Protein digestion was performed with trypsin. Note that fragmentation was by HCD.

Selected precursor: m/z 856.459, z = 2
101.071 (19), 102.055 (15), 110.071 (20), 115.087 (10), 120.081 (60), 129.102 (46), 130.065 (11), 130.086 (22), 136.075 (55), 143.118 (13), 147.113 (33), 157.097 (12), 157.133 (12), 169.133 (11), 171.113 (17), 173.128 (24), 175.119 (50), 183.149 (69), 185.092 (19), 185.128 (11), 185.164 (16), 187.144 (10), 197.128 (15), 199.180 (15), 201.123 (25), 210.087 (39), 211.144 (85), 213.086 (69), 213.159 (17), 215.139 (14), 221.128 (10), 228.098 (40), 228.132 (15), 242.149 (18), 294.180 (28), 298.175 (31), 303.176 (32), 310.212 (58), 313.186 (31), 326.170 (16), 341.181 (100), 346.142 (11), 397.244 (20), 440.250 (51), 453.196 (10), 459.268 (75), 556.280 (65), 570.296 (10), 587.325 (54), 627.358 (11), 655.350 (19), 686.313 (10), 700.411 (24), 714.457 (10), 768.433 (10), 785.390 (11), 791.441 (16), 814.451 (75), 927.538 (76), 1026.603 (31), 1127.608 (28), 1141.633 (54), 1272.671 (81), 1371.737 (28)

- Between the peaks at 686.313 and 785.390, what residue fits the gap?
  The distance between the peaks is 99.077, which fits the residue mass of valine (V), 99.068.

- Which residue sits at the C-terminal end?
  R, arginine.

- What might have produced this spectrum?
  [+43.0058]-SPLVMDVLNIQGVQR, 99%

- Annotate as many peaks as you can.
  101.071: immonium Q | 129.102: internal-GV-CO | 157.097: internal-GV | 175.119: y1 | 183.149: internal-PL-CO | 185.164: internal-LV-CO | 210.087: b2-H2O | 211.144: internal-PL | 213.159: internal-LV | 228.098: b2 | 228.132: internal-LN | 242.149: internal-IQ | 303.176: y2 | 310.212: internal-PLV | 313.186: a3 | 341.181: b3 | 346.142: internal-VMD | 440.250: b4 | 459.268: y4 | 556.280: internal-PLVMD | 570.296: y5-NH3 | 587.325: y5 | 655.350: internal-PLVMDV | 686.313: b6 | 700.411: y6 | 785.390: b7 | 791.441: y14^2 | 814.451: y7 | 927.538: y8 | 1026.603: y9 | 1141.633: y10 | 1272.671: y11 | 1371.737: y12